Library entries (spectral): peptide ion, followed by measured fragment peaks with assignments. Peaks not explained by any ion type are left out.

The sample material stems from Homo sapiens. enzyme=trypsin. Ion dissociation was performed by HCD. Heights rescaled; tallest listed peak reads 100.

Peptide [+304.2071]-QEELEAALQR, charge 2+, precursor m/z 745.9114
112.087 Th / 9 immonium R-NH3
158.092 Th / 13 y1-NH3
175.119 Th / 100 y1
286.151 Th / 28 y2-NH3
303.177 Th / 15 y2
305.215 Th / 14 tag ion
399.234 Th / 11 y3-NH3
405.279 Th / 10 a1
416.260 Th / 14 y3
433.273 Th / 32 b1
487.298 Th / 15 y4
558.334 Th / 93 y5
562.316 Th / 23 b2
687.378 Th / 15 y6
691.359 Th / 67 b3
736.906 Th / 7 precursor-H2O++
737.392 Th / 10 precursor-NH3++
800.460 Th / 55 y7
804.443 Th / 37 b4
929.502 Th / 43 y8
933.485 Th / 47 b5
1004.522 Th / 45 b6
1040.535 Th / 7 y9-H2O
1058.543 Th / 40 y9
1075.560 Th / 50 b7
1188.642 Th / 13 b8
Conf.: high, 99%

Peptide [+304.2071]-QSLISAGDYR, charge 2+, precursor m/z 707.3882
112.087 Th / 4 immonium R-NH3
136.075 Th / 9 immonium Y
158.092 Th / 6 y1-NH3
175.118 Th / 22 y1
272.160 Th / 5 internal ISA
305.215 Th / 13 tag ion
321.155 Th / 8 y2-NH3
338.182 Th / 100 y2
405.280 Th / 3 a1
433.276 Th / 7 b1
520.305 Th / 8 b2
633.389 Th / 11 b3
668.297 Th / 3 y6
746.472 Th / 9 b4
781.379 Th / 3 y7
833.508 Th / 3 b5
981.499 Th / 6 y9
1076.591 Th / 11 b8
Conf.: high, 99%

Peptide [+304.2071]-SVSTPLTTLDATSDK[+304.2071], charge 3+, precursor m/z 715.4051
183.149 Th / 13 internal PL-CO
187.144 Th / 6 internal LT-CO
211.144 Th / 11 internal PL
215.139 Th / 6 internal LT
294.181 Th / 24 internal TPL-H2O
305.216 Th / 33 tag ion
312.192 Th / 8 internal TPL
392.247 Th / 16 b1
451.321 Th / 74 y1
491.318 Th / 11 b2
560.337 Th / 6 b3-H2O
566.346 Th / 21 y2
578.348 Th / 16 b3
635.368 Th / 10 y3-H2O
641.348 Th / 6 internal PLTTLD
651.400 Th / 15 a4
653.379 Th / 41 y3
661.386 Th / 43 b4-H2O
679.395 Th / 100 b4
754.430 Th / 25 y4
825.463 Th / 13 y5
861.535 Th / 8 a6
889.532 Th / 32 b6
922.482 Th / 7 y6-H2O
940.491 Th / 21 y6
990.584 Th / 8 b7
1073.616 Th / 9 b8-H2O
Conf.: high, 99%

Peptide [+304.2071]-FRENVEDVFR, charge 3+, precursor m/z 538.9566
112.087 Th / 19 immonium R-NH3
120.081 Th / 88 immonium F
158.092 Th / 25 y1-NH3
175.119 Th / 91 y1
219.148 Th / 5 internal VF-CO
247.143 Th / 5 internal VF
305.160 Th / 27 y2-NH3
305.215 Th / 9 tag ion
322.187 Th / 13 y2
421.255 Th / 82 y3
452.285 Th / 12 b1
536.281 Th / 27 y4
591.358 Th / 14 b2-NH3
597.807 Th / 100 b7++
647.342 Th / 8 b8++
665.323 Th / 29 y5
764.392 Th / 14 y6
834.442 Th / 11 b4-NH3
861.409 Th / 8 y7-NH3
878.433 Th / 17 y7
989.463 Th / 8 y8-H2O
1007.476 Th / 20 y8
1146.547 Th / 10 y9-NH3
1194.606 Th / 7 b7
Conf.: high, 99%

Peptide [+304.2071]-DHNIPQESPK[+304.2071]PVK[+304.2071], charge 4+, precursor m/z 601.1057
110.071 Th / 24 immonium H
198.123 Th / 6 internal PQ-CO
226.118 Th / 21 internal PQ
279.154 Th / 43 b2++
305.215 Th / 10 tag ion
327.170 Th / 6 b3-H2O++
336.176 Th / 100 b3++
355.161 Th / 9 internal PQE
392.718 Th / 8 b4++
420.242 Th / 29 b1
442.193 Th / 5 internal PQES
451.321 Th / 20 y1
529.306 Th / 5 a2
530.361 Th / 7 internal PK[+304.2071]
550.388 Th / 4 y2
557.300 Th / 37 b2
588.902 Th / 30 y5++
617.395 Th / 5 internal SPK[+304.2071]
632.418 Th / 17 y6++
643.348 Th / 8 a3
647.441 Th / 44 y3
671.343 Th / 44 b3
687.935 Th / 3 y7-H2O++
696.938 Th / 13 y7++
746.436 Th / 5 internal ESPK[+304.2071]
756.432 Th / 11 a4
760.966 Th / 5 y8++
784.426 Th / 19 b4
809.494 Th / 20 y9++
971.546 Th / 7 internal PQESPK[+304.2071]
1176.799 Th / 3 y5
Conf.: high, 99%